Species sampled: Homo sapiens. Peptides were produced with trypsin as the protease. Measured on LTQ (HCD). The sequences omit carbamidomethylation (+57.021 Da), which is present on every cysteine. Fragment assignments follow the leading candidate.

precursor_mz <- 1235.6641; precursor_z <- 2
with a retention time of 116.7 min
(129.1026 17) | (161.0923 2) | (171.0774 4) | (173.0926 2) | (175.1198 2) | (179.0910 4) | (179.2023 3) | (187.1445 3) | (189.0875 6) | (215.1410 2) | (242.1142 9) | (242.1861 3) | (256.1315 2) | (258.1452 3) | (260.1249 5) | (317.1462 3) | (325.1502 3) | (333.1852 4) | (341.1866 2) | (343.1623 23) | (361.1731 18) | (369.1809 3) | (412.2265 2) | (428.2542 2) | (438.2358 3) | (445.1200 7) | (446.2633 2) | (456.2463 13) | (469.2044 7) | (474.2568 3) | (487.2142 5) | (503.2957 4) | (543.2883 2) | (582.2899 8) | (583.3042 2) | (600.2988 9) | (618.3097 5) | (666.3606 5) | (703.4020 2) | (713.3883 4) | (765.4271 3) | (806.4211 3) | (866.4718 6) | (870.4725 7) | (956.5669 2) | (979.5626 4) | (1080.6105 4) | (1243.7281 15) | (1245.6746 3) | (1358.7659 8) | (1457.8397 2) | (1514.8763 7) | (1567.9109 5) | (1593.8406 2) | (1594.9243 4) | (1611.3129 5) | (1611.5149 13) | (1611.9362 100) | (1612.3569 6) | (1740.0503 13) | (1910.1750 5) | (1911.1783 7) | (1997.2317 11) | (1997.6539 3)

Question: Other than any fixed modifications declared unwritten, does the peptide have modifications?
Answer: No, none.

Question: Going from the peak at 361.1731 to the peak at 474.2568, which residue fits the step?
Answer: Here the gap is 113.0837, a match for leucine or isoleucine (L/I) with its residue mass of 113.0841.

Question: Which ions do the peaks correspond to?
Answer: 343.1623 b4-H2O, 361.1731 b4, 456.2463 b5-H2O, 242.1142 b3-H2O, 600.2988 b7-H2O, 870.4725 y16^2, 866.4718 y8, 189.0875 b2, 618.3097 b7, 666.3606 y6, 260.1249 b3, 713.3883 b8-H2O, 333.1852 y3, 979.5626 y9, 1080.6105 y10, 503.2957 y5, 171.0774 b2-H2O, 258.1452 internal ISG, 474.2568 b5, 765.4271 y7, 806.4211 y15^2, 369.1809 internal PGVD, 175.1198 y1, 446.2633 a5, 1593.8406 y15-H2O, 161.0923 a2

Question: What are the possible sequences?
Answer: STATISGLKPGVDYTITVYAVTGR (99%)

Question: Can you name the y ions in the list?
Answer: y1, y3, y5, y6, y7, y8, y9, y10, y15 and y16.

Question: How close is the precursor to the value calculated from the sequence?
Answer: The error is +0.9 ppm, given a calculated m/z of 1235.6630.

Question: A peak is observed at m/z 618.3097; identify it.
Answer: Assignment for m/z 618.3097: b7, i.e. the first 7 residues (STATISG), charge 1+.

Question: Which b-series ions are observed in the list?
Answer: b2, b3, b4, b5 and b7.